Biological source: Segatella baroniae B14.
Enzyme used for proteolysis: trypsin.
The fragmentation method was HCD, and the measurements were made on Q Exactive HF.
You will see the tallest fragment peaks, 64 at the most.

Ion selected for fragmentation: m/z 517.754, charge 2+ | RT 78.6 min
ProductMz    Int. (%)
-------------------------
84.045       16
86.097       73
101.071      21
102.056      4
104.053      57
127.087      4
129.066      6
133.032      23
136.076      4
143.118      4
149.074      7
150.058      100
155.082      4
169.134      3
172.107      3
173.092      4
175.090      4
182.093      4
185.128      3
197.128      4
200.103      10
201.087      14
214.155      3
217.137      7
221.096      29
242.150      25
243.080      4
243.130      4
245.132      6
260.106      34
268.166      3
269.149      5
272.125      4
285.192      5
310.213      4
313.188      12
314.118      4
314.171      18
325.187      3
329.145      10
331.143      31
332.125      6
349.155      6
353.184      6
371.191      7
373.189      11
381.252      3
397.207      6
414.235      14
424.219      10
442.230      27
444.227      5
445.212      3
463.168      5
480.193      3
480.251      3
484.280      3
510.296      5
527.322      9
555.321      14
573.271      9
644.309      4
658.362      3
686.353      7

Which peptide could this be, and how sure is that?
AGIAEIMQAM
Match confidence: confident, 99%

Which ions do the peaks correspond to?
immonium E-H2O (84.045), immonium L/I (86.097), a2 (101.071), immonium E (102.056), immonium M (104.053), b2 (129.066), y1 (150.058), QA-CO internal (172.107), AE-CO internal (173.092), IA internal (185.128), QA internal (200.103), AE internal (201.087), a3 (214.155), IM-CO internal (217.137), y2 (221.096), b3 (242.150), IM internal (245.132), MQ internal (260.106), a4 (285.192), b4 (313.188), IAE internal (314.171), y3-H2O (331.143), y3-NH3 (332.125), y3 (349.155), GIAE internal (371.191), IMQ internal (373.189), a5 (414.235), b5-H2O (424.219), b5 (442.230), IMQA internal (444.227), AEIM internal (445.212), y4-NH3 (463.168), y4 (480.193), a7 (658.362), b7 (686.353)

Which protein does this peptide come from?
Peptidase T (pepT, D8DUS1), residues 141 to 150.

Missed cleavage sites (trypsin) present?
No missed sites.

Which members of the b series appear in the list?
b2, b3, b4, b5 and b7.

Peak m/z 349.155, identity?
For m/z 349.155, the assignment is y3: the last 3 residues (QAM), charge 1+.